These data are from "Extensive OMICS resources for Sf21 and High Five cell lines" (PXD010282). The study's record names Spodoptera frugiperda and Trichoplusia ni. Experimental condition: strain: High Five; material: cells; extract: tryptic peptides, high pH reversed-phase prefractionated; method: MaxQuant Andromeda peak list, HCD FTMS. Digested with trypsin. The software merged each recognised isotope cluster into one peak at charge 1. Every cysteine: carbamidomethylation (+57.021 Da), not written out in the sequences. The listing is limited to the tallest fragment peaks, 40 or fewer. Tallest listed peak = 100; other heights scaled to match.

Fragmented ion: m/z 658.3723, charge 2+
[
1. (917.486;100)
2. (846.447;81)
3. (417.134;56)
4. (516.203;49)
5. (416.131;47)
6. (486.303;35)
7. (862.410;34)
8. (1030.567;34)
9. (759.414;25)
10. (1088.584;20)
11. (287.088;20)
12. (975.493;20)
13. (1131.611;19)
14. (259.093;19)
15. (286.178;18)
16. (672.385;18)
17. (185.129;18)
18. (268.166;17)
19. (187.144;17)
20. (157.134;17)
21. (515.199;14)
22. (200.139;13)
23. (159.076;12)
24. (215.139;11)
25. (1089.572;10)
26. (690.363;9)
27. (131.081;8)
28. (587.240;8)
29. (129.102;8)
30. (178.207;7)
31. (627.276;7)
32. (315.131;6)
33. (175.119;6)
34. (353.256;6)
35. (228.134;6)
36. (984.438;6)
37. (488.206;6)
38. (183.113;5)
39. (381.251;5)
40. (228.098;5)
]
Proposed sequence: ALTLASSWPLTR
How sure: 0.99
PTMs: none
Mass error: +0.4 ppm
Matched intensity: 54%
Backbone bonds with an ion: 8 of 11
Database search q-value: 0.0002
Residues whose order the peaks leave open: A1-L2, P9-T11
Peak identities: y1 175.119 | y4 486.303 | y5 672.385 | y6 759.414 | y7 846.447 | y8 917.486 | y9 1030.567 | y10 1131.611 | b2 185.129 | b3 286.178 | b3-H2O 268.166 | b4-H2O 381.251 | a2 157.134 | internal AS-CO 131.081 | internal AS 159.076 | internal LT-CO 187.144 | internal LT 215.139